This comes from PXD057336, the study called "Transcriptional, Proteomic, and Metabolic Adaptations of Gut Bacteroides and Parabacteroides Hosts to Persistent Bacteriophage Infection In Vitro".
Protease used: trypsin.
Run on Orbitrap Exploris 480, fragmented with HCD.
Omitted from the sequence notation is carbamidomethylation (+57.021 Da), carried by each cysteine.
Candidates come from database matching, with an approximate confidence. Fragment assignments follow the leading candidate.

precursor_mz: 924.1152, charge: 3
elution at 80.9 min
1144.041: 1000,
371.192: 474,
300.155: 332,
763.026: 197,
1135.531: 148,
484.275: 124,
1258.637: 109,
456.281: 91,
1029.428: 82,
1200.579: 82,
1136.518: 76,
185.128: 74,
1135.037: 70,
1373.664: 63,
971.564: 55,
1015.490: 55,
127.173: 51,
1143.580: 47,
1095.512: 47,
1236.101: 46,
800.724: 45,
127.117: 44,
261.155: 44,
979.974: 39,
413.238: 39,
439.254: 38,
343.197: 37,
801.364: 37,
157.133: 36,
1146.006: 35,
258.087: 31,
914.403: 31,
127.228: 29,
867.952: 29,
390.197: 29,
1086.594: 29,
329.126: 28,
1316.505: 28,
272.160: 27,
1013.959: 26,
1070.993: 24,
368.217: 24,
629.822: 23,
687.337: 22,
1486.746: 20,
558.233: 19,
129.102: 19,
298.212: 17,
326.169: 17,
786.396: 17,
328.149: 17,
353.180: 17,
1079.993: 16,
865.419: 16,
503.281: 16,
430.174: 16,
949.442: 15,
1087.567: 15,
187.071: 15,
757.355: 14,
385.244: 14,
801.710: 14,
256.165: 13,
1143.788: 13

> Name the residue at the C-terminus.
That is lysine (K).

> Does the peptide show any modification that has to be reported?
Yes, the following: deamidation on N14.

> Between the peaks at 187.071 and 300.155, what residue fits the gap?
Observed 113.084, residue mass 113.084, matched to leucine or isoleucine (L/I).

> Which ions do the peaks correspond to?
y1-H2O at 129.102; int IA-CO at 157.133; int IA at 185.128; b2 at 187.071; y2 at 261.155; a3 at 272.160; int IAL at 298.212; b3 at 300.155; int PCA at 329.126; a4 at 343.197; b4-H2O at 353.180; b4 at 371.192; y3 at 390.197; int DIAL at 413.238; int PCAT at 430.174; a5 at 456.281; b5 at 484.275; y4 at 503.281; int PCATQ at 558.233; y11²⁺ at 629.822; y12²⁺ at 687.337; y15²⁺ at 865.419; y8 at 971.564; y17²⁺ at 979.974; b19²⁺ at 1013.959; y18²⁺ at 1015.490; y9 at 1086.594; y19²⁺ at 1095.512; y20-H2O²⁺ at 1135.037; y20-H2O²⁺ isotope at 1135.531; y20²⁺ at 1144.041; y21²⁺ at 1200.579; y22²⁺ at 1236.101; y11 at 1258.637; y12 at 1373.664; y13 at 1486.746

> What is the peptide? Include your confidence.
1) ADIALPCATQNELN[+0.9840]GDDARQLIENK, 99%

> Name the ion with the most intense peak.
The peak at m/z 1144.041 is the ion y20²⁺, which here means the last 20 residues (PCATQNELNGDDARQLIENK), charge 2+.